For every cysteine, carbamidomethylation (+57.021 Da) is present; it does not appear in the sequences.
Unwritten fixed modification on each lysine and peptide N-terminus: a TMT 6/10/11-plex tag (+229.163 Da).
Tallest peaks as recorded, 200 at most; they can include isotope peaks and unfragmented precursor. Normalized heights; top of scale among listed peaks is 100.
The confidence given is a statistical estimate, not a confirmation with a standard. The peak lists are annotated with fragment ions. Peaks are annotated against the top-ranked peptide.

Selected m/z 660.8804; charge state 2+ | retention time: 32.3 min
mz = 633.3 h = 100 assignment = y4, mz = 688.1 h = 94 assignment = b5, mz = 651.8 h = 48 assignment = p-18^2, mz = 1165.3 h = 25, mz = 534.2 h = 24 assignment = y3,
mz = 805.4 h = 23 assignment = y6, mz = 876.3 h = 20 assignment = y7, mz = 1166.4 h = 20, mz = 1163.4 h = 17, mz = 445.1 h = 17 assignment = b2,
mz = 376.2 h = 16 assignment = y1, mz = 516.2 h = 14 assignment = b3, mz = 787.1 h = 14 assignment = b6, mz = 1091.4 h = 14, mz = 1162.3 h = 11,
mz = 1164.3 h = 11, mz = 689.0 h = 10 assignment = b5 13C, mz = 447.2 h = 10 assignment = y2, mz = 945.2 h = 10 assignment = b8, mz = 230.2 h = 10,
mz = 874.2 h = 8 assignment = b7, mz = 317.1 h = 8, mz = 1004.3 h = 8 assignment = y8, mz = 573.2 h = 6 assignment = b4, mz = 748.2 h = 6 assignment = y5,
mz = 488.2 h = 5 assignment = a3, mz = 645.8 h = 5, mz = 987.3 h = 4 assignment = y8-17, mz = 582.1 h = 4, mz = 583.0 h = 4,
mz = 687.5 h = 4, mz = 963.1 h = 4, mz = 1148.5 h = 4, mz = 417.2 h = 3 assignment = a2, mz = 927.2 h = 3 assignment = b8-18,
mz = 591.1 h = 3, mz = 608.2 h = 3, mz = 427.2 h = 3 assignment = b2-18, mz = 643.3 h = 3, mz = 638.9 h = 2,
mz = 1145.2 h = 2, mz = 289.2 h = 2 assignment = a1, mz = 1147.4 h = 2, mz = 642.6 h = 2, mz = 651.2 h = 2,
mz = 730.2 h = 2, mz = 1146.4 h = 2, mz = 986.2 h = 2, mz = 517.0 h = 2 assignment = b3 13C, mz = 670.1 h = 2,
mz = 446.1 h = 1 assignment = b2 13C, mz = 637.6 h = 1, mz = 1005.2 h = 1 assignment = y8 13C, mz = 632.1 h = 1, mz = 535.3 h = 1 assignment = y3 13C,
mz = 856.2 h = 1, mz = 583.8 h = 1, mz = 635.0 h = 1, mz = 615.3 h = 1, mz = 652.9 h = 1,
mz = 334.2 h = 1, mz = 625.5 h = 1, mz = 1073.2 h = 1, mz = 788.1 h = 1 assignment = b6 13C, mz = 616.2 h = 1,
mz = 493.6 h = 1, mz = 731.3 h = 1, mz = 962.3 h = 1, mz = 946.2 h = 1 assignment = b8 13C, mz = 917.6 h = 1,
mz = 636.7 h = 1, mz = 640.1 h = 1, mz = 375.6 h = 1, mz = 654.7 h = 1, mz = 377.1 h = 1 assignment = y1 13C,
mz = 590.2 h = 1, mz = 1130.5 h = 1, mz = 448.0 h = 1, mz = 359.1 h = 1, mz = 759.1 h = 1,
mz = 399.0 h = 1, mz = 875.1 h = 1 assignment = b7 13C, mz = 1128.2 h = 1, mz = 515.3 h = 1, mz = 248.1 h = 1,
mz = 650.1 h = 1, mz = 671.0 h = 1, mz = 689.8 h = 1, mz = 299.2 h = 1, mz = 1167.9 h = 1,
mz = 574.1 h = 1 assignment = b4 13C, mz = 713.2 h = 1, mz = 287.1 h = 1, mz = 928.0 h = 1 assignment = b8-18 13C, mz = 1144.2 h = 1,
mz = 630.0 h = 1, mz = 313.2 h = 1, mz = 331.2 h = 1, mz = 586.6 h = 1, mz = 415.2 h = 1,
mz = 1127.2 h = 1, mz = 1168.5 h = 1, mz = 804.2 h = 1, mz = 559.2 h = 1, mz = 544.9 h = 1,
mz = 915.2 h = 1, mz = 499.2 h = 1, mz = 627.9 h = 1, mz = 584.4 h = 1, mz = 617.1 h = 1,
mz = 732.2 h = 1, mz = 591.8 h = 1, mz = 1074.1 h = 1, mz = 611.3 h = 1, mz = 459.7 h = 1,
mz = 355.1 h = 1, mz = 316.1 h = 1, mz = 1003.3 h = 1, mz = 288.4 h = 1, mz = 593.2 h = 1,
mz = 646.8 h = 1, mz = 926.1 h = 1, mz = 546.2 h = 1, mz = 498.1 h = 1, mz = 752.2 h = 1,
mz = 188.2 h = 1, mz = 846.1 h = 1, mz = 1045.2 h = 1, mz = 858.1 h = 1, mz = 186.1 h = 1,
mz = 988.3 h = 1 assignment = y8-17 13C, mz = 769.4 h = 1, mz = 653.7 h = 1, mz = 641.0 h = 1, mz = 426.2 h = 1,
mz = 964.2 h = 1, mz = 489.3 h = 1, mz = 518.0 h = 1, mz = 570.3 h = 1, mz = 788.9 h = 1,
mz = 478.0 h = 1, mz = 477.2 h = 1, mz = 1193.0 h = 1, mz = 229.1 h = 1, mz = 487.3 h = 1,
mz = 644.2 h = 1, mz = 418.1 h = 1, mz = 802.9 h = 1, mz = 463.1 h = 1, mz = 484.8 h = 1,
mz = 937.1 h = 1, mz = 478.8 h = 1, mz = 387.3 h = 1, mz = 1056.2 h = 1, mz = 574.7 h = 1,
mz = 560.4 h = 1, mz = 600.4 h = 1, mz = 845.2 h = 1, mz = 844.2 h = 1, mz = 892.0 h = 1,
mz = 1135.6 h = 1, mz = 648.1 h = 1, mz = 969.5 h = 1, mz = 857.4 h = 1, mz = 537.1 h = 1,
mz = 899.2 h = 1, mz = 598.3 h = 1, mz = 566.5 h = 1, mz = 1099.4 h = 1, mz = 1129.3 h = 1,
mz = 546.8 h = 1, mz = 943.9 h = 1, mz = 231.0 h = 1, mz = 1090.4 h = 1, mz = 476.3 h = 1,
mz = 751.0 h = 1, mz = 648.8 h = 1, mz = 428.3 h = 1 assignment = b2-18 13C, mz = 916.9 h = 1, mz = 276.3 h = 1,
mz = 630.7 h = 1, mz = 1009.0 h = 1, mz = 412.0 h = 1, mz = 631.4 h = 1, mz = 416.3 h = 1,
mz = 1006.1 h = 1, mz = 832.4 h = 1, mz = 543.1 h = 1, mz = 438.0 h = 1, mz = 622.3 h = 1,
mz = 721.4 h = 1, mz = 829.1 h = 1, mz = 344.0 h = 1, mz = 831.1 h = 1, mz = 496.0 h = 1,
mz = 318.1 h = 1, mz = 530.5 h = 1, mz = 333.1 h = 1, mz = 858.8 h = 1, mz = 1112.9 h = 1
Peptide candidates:
1. SQAGDVSAK (firm, 99%)
Modifications: only the fixed ones
Chemical formula: C50[13C]8H99N13[15N]2O19
Precursor error: +0.9 ppm
Share of listed intensity explained: 68%
Order taken from the database: none

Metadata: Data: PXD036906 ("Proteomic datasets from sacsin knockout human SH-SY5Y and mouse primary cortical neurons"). The sample was obtained from Mus musculus. Digestion of the proteins employed trypsin. The technique used to fragment the peptides was CID. Fragment m/z values are accurate only to about 0.5.